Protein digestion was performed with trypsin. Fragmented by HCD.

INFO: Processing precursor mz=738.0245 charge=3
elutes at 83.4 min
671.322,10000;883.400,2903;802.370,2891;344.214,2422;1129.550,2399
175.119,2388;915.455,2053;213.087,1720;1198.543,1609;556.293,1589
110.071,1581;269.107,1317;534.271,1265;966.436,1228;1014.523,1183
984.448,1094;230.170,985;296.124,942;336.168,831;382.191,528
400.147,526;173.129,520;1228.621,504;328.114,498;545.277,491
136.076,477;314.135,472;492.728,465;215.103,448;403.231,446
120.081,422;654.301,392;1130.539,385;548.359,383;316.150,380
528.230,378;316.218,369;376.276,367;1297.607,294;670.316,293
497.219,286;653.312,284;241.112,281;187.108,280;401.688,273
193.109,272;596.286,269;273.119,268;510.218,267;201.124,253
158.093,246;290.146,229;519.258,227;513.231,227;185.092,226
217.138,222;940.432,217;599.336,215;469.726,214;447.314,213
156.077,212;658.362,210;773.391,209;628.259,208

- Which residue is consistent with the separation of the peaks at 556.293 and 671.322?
  The gap is 115.029, which matches aspartate (D), residue mass 115.027.

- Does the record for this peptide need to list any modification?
  Yes, it bears a TMT 6/10/11-plex tag on the N-terminus.

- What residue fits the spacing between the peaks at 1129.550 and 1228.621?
  Difference 99.071, in line with valine (V) (residue mass 99.068).

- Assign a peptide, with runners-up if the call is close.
  [+229.1629]-NPDDPDTVDVIMHMLDR (confidence 0.99)

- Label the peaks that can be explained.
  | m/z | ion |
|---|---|
| 110.071 | H immonium |
| 158.093 | y1-NH3 |
| 173.129 | int TV-CO |
| 175.119 | y1 |
| 185.092 | int PD-CO |
| 187.108 | int VD-CO |
| 201.124 | int TV |
| 213.087 | int PD |
| 215.103 | int VD |
| 230.170 | cleaved tag |
| 241.112 | int MH-CO |
| 269.107 | int MH |
| 273.119 | y2-NH3 |
| 290.146 | y2 |
| 296.124 | int PDT-H2O |
| 314.135 | int PDT |
| 316.150 | int DTV |
| 316.218 | a1 |
| 328.114 | int PDD |
| 336.168 | y5(2+) |
| 344.214 | b1 |
| 382.191 | int IMH |
| 400.147 | int MHM |
| 401.688 | y6(2+) |
| 403.231 | y3 |
| 497.219 | int HMLD |
| 513.231 | int IMHM |
| 528.230 | int PDTVD |
| 534.271 | y4 |
| 556.293 | b3 |
| 653.312 | b4-H2O |
| 671.322 | b4 |
| 802.370 | y6 |
| 883.400 | b6 |
| 915.455 | y7 |
| 966.436 | b7-H2O |
| 984.448 | b7 |
| 1014.523 | y8 |
| 1129.550 | y9 |
| 1198.543 | b9 |
| 1228.621 | y10 |
| 1297.607 | b10 |

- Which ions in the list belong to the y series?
  y1, y2, y3, y4, y5, y6, y7, y8, y9 and y10.

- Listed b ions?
  b1, b3, b4, b6, b7, b9 and b10.

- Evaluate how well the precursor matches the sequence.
  By calculation the m/z is 738.0240, which means an error of +0.6 ppm.

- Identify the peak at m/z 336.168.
  m/z 336.168: y5(2+), the last 5 residues (HMLDR), charge 2+.